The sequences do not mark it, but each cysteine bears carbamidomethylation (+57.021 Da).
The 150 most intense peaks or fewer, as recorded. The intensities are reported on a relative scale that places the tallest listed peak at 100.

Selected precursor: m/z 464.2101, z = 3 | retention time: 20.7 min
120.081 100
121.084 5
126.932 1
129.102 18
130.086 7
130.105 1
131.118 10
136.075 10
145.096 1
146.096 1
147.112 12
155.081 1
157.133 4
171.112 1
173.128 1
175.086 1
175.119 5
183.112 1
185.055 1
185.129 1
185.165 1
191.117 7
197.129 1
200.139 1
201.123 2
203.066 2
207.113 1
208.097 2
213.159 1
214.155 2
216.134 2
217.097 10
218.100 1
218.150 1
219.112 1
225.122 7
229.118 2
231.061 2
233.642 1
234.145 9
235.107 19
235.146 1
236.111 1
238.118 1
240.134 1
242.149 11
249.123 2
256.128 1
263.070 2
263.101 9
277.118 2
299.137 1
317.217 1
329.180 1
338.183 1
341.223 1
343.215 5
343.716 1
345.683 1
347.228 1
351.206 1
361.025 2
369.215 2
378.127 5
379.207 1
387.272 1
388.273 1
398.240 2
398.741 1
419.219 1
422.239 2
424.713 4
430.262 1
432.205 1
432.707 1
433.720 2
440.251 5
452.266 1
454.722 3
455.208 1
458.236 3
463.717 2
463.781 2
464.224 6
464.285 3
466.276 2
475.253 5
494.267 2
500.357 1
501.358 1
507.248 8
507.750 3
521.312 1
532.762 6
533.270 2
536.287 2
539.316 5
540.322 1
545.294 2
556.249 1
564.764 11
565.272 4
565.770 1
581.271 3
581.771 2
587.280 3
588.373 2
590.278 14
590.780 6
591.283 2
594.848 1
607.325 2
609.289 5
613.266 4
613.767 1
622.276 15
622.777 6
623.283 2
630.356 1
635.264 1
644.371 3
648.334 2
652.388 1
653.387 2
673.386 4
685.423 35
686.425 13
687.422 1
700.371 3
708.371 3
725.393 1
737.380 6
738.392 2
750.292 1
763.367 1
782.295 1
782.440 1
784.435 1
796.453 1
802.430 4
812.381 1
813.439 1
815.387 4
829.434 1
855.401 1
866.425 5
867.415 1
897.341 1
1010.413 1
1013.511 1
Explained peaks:
  120.081 Imm-F
  121.084 Imm-F isotope
  129.102 y1-H2O
  130.086 y1-NH3
  130.105 y1-H2O isotope
  147.112 y1
  173.128 int(IS-CO)
  183.112 int(IS-H2O)
  201.123 int(IS)
  203.066 int(DD-CO)
  216.134 y2-H2O
  231.061 int(DD)
  234.145 y2
  235.107 a2
  235.146 y2 isotope
  236.111 a2 isotope
  249.123 int(FE-CO)
  263.070 int(DM(+15.99))
  263.101 b2
  277.118 int(FE)
  347.228 y3
  378.127 b3
  424.713 y7-H2O^2+
  430.262 y4-CH4SO
  433.720 y7^2+
  475.253 y8-CH4SO^2+
  494.267 y4
  507.248 y8^2+
  507.750 y8^2+ isotope
  532.762 y9-CH4SO^2+
  545.294 y5-CH4SO
  556.249 y9-NH3^2+
  564.764 y9^2+
  590.278 y10-CH4SO^2+
  590.780 y10-CH4SO^2+ isotope
  591.283 y10-CH4SO^2+ 2nd isotope
  609.289 y5
  613.266 y10-H2O^2+
  613.767 y10-H2O^2+ isotope
  622.276 y10^2+
  622.777 y10^2+ isotope
  623.283 y10^2+ 2nd isotope
  673.386 y6-CH4SO
  737.380 y6
  802.430 y7-CH4SO
  866.425 y7
Matches:
1. FDDFEKDM(+15.99)ISK | almost certain, 99%
Modifications: oxidation on M8
Formula: C61H91N13O22S
Calculated mass: 1389.6122 Da
Mass error: -2.7 ppm
Bonds covered: 10 of 10
Source protein: Spectrin alpha chain, non-erythrocytic 1 (Sptan1, A0A2B4S4N9)
Protein positions: 1233-1243
Order taken from the database: none

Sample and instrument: Sample from Stylophora pistillata. Recorded for this sample: material: whole body tissue; treatment: seawater pCO2 ~940 ppm; time: 62 days; medium: seawater at 28 C; method: Q Exactive HF, label-free. Protein digestion was performed with trypsin. For these spectra the fragmentation method was HCD.